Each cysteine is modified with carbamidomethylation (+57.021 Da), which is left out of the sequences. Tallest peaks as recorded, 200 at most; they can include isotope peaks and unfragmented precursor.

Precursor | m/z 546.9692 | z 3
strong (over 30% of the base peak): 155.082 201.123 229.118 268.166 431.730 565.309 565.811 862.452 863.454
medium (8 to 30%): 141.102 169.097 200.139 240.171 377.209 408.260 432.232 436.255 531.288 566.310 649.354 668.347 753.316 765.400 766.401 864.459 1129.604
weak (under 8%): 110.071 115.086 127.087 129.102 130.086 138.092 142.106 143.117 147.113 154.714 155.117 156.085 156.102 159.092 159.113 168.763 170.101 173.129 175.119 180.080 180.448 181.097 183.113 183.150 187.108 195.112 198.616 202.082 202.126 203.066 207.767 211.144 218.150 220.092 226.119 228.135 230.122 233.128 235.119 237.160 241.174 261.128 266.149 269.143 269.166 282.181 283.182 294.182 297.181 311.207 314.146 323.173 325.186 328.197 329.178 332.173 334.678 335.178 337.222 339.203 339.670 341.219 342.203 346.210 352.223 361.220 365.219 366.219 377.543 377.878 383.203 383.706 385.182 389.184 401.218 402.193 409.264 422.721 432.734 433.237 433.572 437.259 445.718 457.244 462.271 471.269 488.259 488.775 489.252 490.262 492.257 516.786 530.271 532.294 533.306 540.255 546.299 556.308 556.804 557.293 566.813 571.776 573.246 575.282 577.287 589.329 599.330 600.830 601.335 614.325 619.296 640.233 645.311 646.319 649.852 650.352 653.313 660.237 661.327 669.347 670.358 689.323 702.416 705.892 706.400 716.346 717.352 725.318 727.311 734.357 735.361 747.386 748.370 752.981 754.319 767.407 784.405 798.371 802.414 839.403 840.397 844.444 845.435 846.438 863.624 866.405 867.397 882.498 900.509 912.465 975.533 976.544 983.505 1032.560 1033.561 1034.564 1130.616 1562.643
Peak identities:
147.113: y1 +K
218.150: y2 +A
346.210: y3 +Q
531.288: y5 +GQ
266.149: y5 2+
668.347: y6 +H
334.678: y6 2+
765.400: y7 +P
383.203: y7 2+
862.452: y8 +P
431.730: y8 2+
975.533: y9 +L
1032.560: y10 +G
516.786: y10 2+
1129.604: y11 +P
565.309: y11 2+
600.830: y12 2+ +A
649.354: y13 2+ +P
433.237: y13 3+
705.892: y14 2+ +L
229.118: b2 +N[+0.9840]L
342.203: b3 +L
129.102: y1-H2O
130.086: y1-NH3
200.139: y2-H2O
328.197: y3-H2O
329.178: y3-NH3
457.244: y4-NH3
748.370: y7-NH3
589.329: b6-H2O
201.123: a2
127.087: internal PG-CO
141.102: internal PA-CO
155.082: internal PG
169.097: internal PA
183.150: internal LP-CO
195.112: internal PP
211.144: internal LP
226.119: internal APG
235.119: internal PH
268.166: internal PGL
282.181: internal LPA
314.146: internal GQQ
323.173: internal PAPG
332.173: internal PPH
339.203: internal APGL
365.219: internal PGLP
385.182: internal GQQA
436.255: internal PAPGL
462.271: internal PGLPP
533.306: internal PAPGLP
599.330: internal PGLPPH
619.296: internal PHGQQA
645.311: internal PPHGQQ
110.071: imm. H
142.106: internal PA-CO M+1
156.085: internal PG M+1
170.101: internal PA M+1
202.126: a2 M+1
230.122: b2 M+1
269.166: internal PGL M+1
283.182: internal LPA M+1
335.178: y6 2+ M+1
366.219: internal PGLP M+1
383.706: y7 2+ M+1
432.232: y8 2+ M+1
432.734: y8 2+ M+2
433.572: y13 3+ M+1
437.259: internal PAPGL M+1
532.294: y5 M+1
565.811: y11 2+ M+1
566.310: y11 2+ M+2
566.813: y11 2+ M+3
601.335: y12 2+ M+1
646.319: internal PPHGQQ M+1
649.852: y13 2+ M+1
650.352: y13 2+ M+2
669.347: y6 M+1
706.400: y14 2+ M+1
766.401: y7 M+1
767.407: y7 M+2
863.454: y8 M+1
864.459: y8 M+2
976.544: y9 M+1
1033.561: y10 M+1
1034.564: y10 M+2
1130.616: y11 M+1
Candidate: N[+0.9840]LLPAPGLPPHGQQAK
ID confidence: 99%
Molecular formula: C74H119N21O21
Theoretical neutral mass: 1637.8889 Da
Error: -1.9 ppm
Matched intensity: 82%
Bond coverage: 13 of 15
Taxon: Homo sapiens
Order taken from the database: N1-L2, G12-Q13

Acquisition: The sample analysed here came from Homo sapiens. Spectra were acquired by HCD fragmentation.